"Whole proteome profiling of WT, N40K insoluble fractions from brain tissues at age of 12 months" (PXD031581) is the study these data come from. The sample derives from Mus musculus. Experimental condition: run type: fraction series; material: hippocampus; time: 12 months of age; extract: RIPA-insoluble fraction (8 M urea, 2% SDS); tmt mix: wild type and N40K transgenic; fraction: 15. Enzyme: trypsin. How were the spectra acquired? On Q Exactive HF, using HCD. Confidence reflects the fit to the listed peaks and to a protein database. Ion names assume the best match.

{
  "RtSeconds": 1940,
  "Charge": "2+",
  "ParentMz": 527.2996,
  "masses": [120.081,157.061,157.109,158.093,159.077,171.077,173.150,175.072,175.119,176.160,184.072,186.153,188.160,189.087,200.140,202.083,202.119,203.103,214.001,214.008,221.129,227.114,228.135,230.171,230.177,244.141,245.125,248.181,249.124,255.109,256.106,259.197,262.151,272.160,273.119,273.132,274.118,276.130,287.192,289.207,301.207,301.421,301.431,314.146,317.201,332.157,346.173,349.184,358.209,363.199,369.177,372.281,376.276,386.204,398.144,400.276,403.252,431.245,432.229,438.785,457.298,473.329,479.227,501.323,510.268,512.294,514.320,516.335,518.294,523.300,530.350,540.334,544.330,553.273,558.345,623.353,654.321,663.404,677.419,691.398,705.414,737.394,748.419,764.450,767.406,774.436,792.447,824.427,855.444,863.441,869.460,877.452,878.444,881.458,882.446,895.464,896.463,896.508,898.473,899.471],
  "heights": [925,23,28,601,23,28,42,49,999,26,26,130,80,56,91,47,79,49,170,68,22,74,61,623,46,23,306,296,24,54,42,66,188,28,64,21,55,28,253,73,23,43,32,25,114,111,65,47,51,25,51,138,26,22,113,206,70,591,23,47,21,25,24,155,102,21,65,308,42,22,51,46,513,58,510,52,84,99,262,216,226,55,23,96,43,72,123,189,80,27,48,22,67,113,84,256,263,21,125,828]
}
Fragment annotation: Imm-F 120.081; int. SS-H2O 157.061; y1-H2O 157.109; y1-NH3 158.093; int. TG 159.077; int. SS 175.072; y1 175.119; cleaved tag 230.171; y2-H2O 244.141; y2-NH3 245.125; a1 259.197; y2 262.151; int. LTG 272.160; b1 287.192; y3-NH3 332.157; y3 349.184; a2 372.281; b2 400.276; a3 473.329; y4-NH3 479.227; b3 501.323; precursor-H2O++ 518.294; a4 530.350; b4-H2O 540.334; y5 553.273; b4 558.345; y6 654.321; a5 677.419; b5 705.414; a6 764.450; y7 767.406; b6-H2O 774.436; b6 792.447
Potential peptides:
1. (tmt)-GLTGFSSR | 0.99
Modified residues: a TMT 6/10/11-plex tag on the N-terminus; Formula: C43[13C]4H77N12[15N]O14; Calculated monoisotopic mass: 1052.5817 Da; Bonds covered: 7 of 7; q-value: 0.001; Source protein: Keratin, type II cuticular Hb5 (Krt85, Q9Z2T6); Position in protein: 47-54; Measured neutral mass: 1052.585 Da; Order not shown by the fragments: none
Another precursor seems to contribute: (tmt)-SNLFTSR/2 at m/z 527.30, with y3 363.199; b2 431.245; y4 510.268; b3 544.330; y5 623.353; b4 691.398; y6 737.394